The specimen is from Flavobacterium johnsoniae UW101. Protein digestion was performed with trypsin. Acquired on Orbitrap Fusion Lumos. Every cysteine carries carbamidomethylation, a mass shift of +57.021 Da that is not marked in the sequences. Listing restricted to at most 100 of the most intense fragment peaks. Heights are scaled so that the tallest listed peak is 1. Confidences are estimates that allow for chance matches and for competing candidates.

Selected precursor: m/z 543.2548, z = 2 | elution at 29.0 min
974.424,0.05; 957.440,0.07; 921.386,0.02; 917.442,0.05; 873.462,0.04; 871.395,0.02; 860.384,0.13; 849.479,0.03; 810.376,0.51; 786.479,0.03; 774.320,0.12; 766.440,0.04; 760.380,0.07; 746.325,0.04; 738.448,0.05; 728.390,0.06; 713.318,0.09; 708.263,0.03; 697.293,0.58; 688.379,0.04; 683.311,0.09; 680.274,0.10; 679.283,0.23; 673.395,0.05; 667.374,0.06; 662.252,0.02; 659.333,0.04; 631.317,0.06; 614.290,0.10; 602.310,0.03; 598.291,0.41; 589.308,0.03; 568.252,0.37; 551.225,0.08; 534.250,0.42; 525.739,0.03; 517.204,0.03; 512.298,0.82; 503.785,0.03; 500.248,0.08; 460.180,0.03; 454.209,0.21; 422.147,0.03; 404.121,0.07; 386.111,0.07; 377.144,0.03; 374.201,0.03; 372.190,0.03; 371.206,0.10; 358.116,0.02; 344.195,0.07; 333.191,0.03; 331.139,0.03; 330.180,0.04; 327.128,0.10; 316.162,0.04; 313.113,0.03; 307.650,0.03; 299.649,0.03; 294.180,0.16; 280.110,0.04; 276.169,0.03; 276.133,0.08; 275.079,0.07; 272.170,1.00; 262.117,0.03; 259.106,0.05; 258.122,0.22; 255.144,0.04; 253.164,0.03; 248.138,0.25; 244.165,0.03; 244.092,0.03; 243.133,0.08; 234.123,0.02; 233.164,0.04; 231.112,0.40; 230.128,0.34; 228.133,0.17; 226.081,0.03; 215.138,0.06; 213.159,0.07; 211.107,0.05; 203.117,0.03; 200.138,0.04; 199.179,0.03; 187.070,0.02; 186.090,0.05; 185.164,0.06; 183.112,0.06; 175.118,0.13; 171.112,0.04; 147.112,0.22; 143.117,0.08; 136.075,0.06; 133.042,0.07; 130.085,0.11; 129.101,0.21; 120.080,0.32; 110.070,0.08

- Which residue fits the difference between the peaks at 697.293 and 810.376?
  Spacing 113.083 -> leucine or isoleucine (L/I), residue mass 113.084.

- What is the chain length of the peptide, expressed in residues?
  Number of residues: 8.

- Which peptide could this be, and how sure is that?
  QFIENCFK (prob. 0.99)

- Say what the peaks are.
  697.293: y5; 810.376: y6; 534.250: precursor-H2O 2+; 568.252: y4; 120.080: Imm-F; 248.138: a2; 679.283: y5-H2O; 147.112: y1; 258.122: b2-H2O; 454.209: y3; 129.101: y1-H2O; 294.180: y2; 774.320: b6-H2O; 130.085: y1-NH3; 614.290: b5-H2O; 680.274: y5-NH3; 371.206: b3-H2O; 551.225: y4-NH3; 500.248: b4-H2O; 276.133: b2; 133.042: Imm-C(cam); 957.440: y7; 404.121: internal ENC; 386.111: internal ENC-H2O; 259.106: b2-NH3; 422.147: internal NCF; 276.169: y2-H2O; 517.204: internal IENC; 372.190: b3-NH3; 921.386: b7-H2O